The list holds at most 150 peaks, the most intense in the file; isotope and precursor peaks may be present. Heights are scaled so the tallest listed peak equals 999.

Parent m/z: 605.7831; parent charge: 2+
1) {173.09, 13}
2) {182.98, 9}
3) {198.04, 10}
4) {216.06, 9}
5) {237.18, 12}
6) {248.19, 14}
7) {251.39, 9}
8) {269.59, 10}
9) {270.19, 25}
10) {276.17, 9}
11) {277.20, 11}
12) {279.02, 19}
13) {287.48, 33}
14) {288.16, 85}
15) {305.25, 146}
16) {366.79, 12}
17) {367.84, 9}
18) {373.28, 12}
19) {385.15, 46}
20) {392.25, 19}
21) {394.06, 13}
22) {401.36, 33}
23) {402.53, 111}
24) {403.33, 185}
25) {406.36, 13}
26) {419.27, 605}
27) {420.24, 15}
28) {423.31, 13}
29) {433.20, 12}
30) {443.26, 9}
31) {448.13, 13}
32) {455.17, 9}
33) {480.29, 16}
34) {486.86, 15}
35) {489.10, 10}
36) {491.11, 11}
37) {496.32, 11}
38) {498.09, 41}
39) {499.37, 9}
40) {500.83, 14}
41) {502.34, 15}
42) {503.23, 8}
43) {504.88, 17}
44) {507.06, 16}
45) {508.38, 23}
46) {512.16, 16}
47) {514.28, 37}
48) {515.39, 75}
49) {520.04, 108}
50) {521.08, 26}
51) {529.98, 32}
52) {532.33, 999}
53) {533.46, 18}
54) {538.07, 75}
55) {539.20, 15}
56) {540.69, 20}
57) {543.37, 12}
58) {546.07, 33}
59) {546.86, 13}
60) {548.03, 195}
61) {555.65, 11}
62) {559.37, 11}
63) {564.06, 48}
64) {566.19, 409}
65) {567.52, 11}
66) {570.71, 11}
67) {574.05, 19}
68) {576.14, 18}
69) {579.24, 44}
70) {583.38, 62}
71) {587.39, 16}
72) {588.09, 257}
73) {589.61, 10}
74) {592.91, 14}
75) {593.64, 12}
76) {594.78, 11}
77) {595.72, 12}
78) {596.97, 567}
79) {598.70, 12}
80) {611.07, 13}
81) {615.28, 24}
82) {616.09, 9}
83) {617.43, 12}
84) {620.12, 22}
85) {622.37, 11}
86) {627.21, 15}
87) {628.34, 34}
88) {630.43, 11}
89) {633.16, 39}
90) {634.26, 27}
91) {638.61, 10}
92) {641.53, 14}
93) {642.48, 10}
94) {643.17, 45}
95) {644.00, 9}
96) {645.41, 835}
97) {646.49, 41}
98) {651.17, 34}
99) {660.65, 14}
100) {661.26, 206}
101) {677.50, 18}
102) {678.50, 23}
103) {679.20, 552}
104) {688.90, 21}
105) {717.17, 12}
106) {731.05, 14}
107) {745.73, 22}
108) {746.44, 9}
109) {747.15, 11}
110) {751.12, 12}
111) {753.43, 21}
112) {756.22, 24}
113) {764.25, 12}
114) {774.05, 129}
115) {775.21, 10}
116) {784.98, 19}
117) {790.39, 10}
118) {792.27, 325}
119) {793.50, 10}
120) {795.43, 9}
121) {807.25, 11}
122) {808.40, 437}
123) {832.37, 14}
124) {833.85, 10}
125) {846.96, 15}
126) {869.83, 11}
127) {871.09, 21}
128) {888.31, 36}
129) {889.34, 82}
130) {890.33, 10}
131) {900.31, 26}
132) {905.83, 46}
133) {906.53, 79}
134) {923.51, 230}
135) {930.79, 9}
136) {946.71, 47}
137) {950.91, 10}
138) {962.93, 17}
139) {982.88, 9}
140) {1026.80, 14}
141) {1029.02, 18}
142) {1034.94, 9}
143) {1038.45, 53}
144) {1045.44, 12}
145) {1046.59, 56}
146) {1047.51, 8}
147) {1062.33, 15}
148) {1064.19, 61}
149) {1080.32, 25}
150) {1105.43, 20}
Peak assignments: {"270.19": "b3-H2O", "288.16": "b3", "305.25": "y3", "385.15": "b4-H2O", "401.36": "y4-H2O", "403.33": "b4", "419.27": "y4", "420.24": "y4 M+1", "514.28": "y5-H2O", "515.39": "y5-NH3", "520.04": "y9^2", "532.33": "y5", "533.46": "y5 M+1", "548.03": "b5-H2O", "566.19": "b5", "596.97": "p-H2O^2", "628.34": "y6-NH3", "645.41": "y6", "646.49": "y6 M+1", "661.26": "b6-H2O", "679.20": "b6", "792.27": "b7", "808.40": "y7", "888.31": "b8-H2O", "889.34": "b8-NH3", "890.33": "b8-NH3 M+1", "923.51": "y8", "1038.45": "y9", "1046.59": "b10-H2O", "1047.51": "b10-H2O M+1"}
Best candidate: DGDDYIINGTK
Posterior probability: 99%
PTMs: none
Precursor error: +0.2 ppm
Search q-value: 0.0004

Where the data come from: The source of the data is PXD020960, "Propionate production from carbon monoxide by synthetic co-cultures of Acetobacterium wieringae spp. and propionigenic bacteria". Species listed for the study: Acetobacterium wieringae and Anaerotignum neopropionicum DSM 3847. Sample details: strain: Acetobacterium wieringae strain JM + Anaerotignum neopropionicum DSM 3847; material: cell pellet; treatment: carbon monoxide with 20 mM acetate; medium: basal medium with 1 mM formate, 0.1 g/L yeast extract, 20 mM acetate, CO/N2/CO2 (50:30:20) headspace; time: day 15; extract: SDS lysate, in-gel trypsin digest; fraction: gel slice 2. Digestion was done with trypsin. Fragmentation: CID; instrument: LTQ Orbitrap. Low-resolution MS/MS; allow 0.5 m/z on fragment masses.